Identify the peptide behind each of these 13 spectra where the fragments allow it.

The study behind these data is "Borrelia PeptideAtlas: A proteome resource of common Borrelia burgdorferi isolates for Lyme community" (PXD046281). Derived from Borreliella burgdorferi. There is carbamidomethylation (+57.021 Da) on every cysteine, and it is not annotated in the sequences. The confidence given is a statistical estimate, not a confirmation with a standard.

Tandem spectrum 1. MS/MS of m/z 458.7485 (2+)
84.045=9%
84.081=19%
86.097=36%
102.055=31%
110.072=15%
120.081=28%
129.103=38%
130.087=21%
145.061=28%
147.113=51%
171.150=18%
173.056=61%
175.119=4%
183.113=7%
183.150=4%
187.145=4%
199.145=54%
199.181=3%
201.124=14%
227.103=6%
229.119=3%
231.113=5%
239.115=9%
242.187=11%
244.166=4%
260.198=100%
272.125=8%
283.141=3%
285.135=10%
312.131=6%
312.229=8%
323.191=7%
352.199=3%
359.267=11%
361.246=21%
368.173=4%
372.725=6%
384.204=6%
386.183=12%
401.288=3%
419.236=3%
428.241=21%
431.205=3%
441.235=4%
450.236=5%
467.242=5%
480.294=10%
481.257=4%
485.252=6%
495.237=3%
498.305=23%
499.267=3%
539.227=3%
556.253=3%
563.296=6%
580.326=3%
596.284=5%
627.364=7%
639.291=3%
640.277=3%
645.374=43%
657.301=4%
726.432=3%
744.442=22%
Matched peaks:
E-H2O immonium 84.05
K-NH3 immonium 84.08
L/I immonium 86.10
E immonium 102.06
H immonium 110.07
F immonium 120.08
y1-H2O 129.10
y1-NH3 130.09
y1 147.11
int. HT 239.12
y2-H2O 242.19
y2 260.20
int. FH 285.14
y5^2 323.19
int. HTL 352.20
y3 361.25
int. FHT-H2O 368.17
y6^2 372.73
int. VFH 384.20
int. FHT 386.18
y4-H2O 480.29
int. VFHT 485.25
y4 498.31
int. FHTL 499.27
y5-H2O 627.36
y5 645.37
y6-H2O 726.43
y6 744.44
Likeliest peptide: [+42.0106]-EVFHTLK with an M+1 precursor
Confidence: good
Elemental formula: C43H66N10O12
Intensity explained: 63%
Cleavages seen: 6 of 6

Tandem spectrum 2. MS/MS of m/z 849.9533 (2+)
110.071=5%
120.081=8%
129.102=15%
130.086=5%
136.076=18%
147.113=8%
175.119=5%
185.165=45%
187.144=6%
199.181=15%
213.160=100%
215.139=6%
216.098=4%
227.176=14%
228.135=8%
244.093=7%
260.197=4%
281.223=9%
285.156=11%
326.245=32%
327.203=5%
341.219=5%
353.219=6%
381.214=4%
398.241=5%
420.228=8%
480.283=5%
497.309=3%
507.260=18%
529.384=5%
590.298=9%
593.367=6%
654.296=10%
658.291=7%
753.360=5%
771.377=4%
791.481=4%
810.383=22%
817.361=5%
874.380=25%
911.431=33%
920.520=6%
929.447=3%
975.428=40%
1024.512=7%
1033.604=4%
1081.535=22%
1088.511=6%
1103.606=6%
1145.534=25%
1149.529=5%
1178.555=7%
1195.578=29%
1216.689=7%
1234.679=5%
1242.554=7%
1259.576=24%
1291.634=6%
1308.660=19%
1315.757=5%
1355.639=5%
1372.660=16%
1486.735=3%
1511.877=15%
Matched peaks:
y1-H2O 129.10
y1-NH3 130.09
Y immonium 136.08
y1 147.11
a2 185.17
int. LT-CO 187.14
int. LI-CO 199.18
b2 213.16
int. LT 215.14
int. LI 227.18
int. LN 228.14
y2 260.20
int. LNG 285.16
b3 326.25
int. ILN 341.22
int. ILNG 398.24
y3 420.23
y4 507.26
y5-CH4SO 590.30
b6-NH3 593.37
y5 654.30
y6-CH4SO 753.36
y7-CH4SO 810.38
y6 817.36
y7 874.38
y8-CH4SO 911.43
y8 975.43
y9-CH4SO 1024.51
y10-CH4SO 1081.54
y9 1088.51
y10 1145.53
y11-CH4SO 1195.58
y11-NH3 1242.55
y11 1259.58
y12-CH4SO 1308.66
y12-NH3 1355.64
y12 1372.66
Likeliest peptide: VLILNGLTGYM[+15.9949]SCIK with an M+1 precursor
Confidence: firm
Elemental formula: C75H128N18O22S2
Intensity explained: 81%
Cleavages seen: 13 of 14

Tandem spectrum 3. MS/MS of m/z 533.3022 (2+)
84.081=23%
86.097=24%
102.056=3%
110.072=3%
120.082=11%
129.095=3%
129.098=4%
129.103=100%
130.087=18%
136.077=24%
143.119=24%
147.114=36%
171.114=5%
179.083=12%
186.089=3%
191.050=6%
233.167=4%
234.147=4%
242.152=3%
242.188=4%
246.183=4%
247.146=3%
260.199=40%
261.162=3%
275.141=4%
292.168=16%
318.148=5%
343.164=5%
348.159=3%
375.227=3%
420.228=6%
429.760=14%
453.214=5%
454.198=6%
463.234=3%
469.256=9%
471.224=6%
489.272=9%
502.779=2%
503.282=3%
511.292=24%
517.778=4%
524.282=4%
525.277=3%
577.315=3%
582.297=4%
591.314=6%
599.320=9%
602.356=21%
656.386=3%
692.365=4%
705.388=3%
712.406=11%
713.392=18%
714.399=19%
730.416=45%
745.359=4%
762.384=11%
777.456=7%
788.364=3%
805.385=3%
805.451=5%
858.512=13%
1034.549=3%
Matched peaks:
K-NH3 immonium 84.08
L/I immonium 86.10
y1-H2O 129.10
y1-NH3 130.09
Y immonium 136.08
y1 147.11
int. QL 242.15
y2-H2O 242.19
y2 260.20
int. LND 343.16
y3 375.23
y7^2 429.76
int. QLND 471.22
y4 489.27
y5 602.36
y6-H2O 712.41
y6-NH3 713.39
y6-NH3 iso1 714.40
y6 730.42
y7 858.51
Likeliest peptide: [+42.0106]-YKQLNDIK with an M+2 precursor
Confidence: good
Elemental formula: C48H78N12O15
Intensity explained: 63%
Cleavages seen: 7 of 7

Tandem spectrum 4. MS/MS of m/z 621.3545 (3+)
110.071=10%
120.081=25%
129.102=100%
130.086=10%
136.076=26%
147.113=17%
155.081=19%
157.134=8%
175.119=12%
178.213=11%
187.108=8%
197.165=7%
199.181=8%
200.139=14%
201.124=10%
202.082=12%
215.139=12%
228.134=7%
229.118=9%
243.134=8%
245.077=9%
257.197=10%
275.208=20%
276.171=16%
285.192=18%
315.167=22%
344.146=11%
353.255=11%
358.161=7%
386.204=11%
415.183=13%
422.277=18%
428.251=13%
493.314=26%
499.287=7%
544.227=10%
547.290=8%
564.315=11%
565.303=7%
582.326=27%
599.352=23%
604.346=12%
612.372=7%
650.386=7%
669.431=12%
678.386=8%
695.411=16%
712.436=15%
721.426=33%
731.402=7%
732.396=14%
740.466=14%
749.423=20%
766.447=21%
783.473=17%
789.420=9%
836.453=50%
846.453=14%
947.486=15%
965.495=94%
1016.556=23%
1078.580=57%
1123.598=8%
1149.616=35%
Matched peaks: nothing assigned
Likeliest peptide: unassigned

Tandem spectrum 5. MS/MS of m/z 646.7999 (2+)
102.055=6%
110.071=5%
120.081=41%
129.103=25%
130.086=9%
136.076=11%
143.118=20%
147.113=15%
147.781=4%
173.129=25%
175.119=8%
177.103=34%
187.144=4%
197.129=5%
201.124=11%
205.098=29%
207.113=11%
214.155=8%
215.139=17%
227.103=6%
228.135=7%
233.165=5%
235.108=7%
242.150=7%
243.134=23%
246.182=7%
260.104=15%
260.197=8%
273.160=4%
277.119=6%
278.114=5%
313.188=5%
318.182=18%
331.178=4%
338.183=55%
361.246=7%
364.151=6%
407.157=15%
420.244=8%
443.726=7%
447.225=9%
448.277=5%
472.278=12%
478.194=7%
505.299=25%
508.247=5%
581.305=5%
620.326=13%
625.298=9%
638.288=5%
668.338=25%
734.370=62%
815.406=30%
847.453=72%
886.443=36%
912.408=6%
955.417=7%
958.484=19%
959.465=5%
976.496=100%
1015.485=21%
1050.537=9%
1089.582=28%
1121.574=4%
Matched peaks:
a1 102.06
F immonium 120.08
Y immonium 136.08
y1 175.12
b2 277.12
y2 338.18
y7^2 443.73
y8^2 508.25
y4 581.31
y5 668.34
y6 815.41
y7 886.44
y8 1015.49
Likeliest peptide: [+42.0106]-SFEAFSKDYR with an M+1 precursor
Confidence: good
Elemental formula: C59H82N14O19
Intensity explained: 25%
Cleavages seen: 7 of 9

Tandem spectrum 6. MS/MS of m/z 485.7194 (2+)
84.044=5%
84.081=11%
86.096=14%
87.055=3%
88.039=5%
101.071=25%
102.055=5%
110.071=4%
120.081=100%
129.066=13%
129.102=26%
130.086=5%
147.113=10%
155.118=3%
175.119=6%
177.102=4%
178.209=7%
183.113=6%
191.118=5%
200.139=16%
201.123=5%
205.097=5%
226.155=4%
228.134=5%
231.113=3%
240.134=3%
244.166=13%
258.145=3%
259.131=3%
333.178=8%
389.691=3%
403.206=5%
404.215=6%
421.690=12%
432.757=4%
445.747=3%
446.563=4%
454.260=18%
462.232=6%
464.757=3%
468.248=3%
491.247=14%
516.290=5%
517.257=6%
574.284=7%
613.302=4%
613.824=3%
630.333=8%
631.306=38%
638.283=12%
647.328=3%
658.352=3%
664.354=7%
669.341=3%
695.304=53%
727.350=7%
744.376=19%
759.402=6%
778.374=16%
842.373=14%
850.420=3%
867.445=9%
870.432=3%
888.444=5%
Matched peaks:
E-H2O immonium 84.04
K-NH3 immonium 84.08
a2 101.07
E immonium 102.06
F immonium 120.08
b2 129.07
y1-H2O 129.10
y1-NH3 130.09
y1 147.11
int. FG-CO 177.10
int. FG 205.10
y2-H2O 258.15
y2-NH3 259.13
y3 333.18
y8-CH4SO^2 389.69
y4 404.22
y8^2 421.69
y5 491.25
y6-CH4SO 574.28
y7-CH4SO 631.31
y8-CH4SO 778.37
y8 842.37
Likeliest peptide: GAFGM[+15.9949]SAGEK
Confidence: firm
Elemental formula: C40H63N11O15S
Intensity explained: 52%
Cleavages seen: 5 of 9

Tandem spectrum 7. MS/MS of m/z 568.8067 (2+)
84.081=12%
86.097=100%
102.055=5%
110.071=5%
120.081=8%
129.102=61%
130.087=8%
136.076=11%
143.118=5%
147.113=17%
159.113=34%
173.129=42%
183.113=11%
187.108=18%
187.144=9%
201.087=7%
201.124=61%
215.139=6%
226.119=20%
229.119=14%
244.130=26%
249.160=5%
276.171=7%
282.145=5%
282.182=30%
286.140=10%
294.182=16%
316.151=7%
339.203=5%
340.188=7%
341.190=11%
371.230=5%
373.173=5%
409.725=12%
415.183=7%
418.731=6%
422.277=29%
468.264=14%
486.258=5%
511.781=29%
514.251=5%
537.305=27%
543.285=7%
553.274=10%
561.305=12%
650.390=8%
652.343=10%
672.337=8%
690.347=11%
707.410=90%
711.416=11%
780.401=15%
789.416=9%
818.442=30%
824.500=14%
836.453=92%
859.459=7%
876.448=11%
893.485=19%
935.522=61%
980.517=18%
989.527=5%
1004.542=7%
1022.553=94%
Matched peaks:
K-NH3 immonium 84.08
L/I immonium 86.10
y1-H2O 129.10
y1-NH3 130.09
Y immonium 136.08
y1 147.11
a2 173.13
b2-H2O 183.11
b2 201.12
y4 537.31
y5 650.39
y6 707.41
Likeliest peptide: SLNNGLNIYK with an M+1 precursor
Confidence: good
Elemental formula: C50H82N14O16
Intensity explained: 35%
Cleavages seen: 5 of 9

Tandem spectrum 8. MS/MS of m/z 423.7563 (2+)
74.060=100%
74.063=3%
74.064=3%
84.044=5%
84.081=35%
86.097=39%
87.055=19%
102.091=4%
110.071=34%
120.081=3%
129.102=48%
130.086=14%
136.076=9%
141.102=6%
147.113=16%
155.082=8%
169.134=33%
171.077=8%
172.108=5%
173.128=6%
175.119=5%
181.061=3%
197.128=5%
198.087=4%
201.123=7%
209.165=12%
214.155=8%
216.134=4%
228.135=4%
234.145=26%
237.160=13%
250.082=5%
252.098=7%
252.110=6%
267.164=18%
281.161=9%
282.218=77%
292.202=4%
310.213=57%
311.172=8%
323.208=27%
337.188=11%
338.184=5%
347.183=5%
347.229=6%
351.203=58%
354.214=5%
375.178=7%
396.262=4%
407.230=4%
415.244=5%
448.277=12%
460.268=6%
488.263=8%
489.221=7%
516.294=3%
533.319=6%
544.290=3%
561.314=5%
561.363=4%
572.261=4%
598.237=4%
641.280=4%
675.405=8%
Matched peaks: nothing assigned
Likeliest peptide: no peptide assigned

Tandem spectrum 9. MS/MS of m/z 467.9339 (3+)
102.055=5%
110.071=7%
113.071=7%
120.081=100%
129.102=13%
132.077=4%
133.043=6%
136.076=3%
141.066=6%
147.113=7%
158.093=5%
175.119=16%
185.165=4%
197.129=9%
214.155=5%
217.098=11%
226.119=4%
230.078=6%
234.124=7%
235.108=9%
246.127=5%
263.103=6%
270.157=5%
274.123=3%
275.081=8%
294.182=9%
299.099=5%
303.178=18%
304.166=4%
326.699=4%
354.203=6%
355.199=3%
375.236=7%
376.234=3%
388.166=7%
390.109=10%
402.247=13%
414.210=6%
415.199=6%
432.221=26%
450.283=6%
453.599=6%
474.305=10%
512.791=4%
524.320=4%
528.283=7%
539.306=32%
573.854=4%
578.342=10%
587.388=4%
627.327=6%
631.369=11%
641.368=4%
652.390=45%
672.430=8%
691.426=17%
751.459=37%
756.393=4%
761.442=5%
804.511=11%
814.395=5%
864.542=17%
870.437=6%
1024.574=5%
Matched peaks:
F immonium 120.08
y1-NH3 158.09
y1 175.12
y3 450.28
y8^2 524.32
y9^2 573.85
y4 578.34
y10^2 631.37
y5 691.43
y6 804.51
Likeliest peptide: [+42.0106]-PDVDKIIQFKR with an M+1 precursor
Confidence: firm
Elemental formula: C64H105N17O18
Intensity explained: 28%
Cleavages seen: 8 of 10

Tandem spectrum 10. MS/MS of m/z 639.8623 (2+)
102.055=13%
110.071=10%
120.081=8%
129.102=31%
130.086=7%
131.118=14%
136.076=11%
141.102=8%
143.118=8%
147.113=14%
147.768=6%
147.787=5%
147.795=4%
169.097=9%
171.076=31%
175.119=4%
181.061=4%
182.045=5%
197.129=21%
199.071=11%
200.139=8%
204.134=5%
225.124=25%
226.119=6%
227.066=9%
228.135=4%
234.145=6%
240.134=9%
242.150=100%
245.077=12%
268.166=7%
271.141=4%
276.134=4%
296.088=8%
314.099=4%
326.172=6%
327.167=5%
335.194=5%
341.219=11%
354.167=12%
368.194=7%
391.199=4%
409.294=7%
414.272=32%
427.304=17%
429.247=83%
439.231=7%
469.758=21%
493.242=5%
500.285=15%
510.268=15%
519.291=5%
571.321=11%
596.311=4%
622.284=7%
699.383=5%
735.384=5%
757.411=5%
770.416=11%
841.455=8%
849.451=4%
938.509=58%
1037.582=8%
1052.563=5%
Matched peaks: nothing assigned
Likeliest peptide: unknown

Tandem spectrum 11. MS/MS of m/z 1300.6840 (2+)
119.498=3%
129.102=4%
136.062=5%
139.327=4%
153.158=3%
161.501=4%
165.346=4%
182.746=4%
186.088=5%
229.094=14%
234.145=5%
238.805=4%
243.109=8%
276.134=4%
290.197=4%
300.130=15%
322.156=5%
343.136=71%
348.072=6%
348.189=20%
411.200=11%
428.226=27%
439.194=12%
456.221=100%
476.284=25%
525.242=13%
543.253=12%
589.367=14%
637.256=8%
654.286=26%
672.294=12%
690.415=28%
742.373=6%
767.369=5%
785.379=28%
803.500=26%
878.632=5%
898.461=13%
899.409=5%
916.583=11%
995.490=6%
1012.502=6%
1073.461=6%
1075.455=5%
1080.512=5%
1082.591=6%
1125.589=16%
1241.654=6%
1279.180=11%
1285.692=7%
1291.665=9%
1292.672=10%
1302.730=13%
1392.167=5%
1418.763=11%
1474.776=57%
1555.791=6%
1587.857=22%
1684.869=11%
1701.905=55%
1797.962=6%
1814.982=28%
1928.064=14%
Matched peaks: nothing assigned
Likeliest peptide: unknown

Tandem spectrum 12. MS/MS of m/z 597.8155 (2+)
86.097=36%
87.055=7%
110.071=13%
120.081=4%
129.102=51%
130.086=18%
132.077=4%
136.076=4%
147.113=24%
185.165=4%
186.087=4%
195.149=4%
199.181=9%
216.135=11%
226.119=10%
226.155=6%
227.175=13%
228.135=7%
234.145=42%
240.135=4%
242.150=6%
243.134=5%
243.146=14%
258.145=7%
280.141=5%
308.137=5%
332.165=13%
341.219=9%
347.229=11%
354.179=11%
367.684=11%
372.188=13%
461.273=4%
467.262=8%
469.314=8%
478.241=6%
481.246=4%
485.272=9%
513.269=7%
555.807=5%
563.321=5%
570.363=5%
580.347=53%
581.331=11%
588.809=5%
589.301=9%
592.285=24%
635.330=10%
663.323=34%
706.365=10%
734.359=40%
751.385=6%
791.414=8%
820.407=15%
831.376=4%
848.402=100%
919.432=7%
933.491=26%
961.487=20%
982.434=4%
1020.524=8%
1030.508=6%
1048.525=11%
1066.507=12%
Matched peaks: nothing assigned
Likeliest peptide: unidentified

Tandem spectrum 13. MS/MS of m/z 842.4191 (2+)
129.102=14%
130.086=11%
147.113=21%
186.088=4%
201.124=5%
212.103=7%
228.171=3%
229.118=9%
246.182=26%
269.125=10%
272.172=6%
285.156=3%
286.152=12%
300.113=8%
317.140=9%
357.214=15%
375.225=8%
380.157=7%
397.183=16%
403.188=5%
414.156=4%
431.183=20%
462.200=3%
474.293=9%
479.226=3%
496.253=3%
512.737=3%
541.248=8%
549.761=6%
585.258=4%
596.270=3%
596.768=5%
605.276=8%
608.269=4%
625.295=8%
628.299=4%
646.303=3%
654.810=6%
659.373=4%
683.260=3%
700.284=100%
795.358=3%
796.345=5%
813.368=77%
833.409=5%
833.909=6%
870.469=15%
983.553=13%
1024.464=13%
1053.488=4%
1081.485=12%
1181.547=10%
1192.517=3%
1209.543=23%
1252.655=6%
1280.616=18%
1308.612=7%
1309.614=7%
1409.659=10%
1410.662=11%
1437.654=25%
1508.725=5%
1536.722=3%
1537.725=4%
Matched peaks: nothing assigned
Likeliest peptide: none found